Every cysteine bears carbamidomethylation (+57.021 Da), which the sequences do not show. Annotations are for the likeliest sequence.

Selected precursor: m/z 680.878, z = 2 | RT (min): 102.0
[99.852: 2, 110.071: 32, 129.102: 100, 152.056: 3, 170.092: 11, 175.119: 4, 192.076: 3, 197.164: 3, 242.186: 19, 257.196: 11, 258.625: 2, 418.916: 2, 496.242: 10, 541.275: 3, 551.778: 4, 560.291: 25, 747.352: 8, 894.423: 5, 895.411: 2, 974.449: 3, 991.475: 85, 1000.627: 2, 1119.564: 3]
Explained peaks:
ion	m/z
y1	175.119
y6	747.352
y7	894.423
y8	991.475
y8++	496.242
y9	1119.564
y9++	560.291
b2	242.186
y8-NH3	974.449
y9-NH3++	551.778
internal-KK	257.196
Imm-H	110.071
Suggested sequence: IKKPFSYANHR
Estimated probability: 0.99
Formula: C63H97N19O15 | Monoisotopic mass: 1359.7412 Da | Cleavages seen: 5 of 10 | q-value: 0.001 | Protein match: Histidine--tRNA ligase (hisS, A0AB36KBN9) | Species: Helicobacter pylori | Neutral mass: 1359.741 Da | Order not fixed by the main ion series: I1-K2, S6-H10

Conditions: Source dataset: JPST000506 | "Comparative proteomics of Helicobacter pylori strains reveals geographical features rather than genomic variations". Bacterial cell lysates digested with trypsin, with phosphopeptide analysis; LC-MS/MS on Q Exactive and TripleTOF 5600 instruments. Experimental condition: organism: Helicobacter pylori. The sample was digested using trypsin.